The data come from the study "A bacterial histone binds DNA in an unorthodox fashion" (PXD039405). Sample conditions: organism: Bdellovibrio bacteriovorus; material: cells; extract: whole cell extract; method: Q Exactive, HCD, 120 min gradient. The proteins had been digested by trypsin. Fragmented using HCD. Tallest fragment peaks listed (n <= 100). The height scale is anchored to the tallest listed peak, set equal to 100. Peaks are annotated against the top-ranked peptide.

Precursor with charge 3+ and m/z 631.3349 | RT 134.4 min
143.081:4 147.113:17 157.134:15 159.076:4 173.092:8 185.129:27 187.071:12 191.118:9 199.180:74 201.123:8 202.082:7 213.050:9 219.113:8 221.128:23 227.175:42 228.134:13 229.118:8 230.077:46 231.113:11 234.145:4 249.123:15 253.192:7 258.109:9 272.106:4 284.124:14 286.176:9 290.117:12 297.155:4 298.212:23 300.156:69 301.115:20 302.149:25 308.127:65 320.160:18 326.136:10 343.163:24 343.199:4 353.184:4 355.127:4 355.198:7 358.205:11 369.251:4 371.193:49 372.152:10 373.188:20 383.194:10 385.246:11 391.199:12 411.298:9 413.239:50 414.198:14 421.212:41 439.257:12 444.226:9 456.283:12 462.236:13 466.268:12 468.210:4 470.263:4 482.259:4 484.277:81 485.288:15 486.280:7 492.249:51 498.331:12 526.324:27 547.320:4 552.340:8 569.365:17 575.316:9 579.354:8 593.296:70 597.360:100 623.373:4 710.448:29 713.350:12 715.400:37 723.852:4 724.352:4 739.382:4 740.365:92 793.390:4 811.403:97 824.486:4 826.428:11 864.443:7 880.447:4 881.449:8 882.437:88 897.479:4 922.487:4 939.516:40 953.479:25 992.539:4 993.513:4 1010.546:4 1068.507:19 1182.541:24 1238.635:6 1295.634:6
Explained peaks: no ion series assigned
First choice: not identified
Observed mass: 1890.983 Da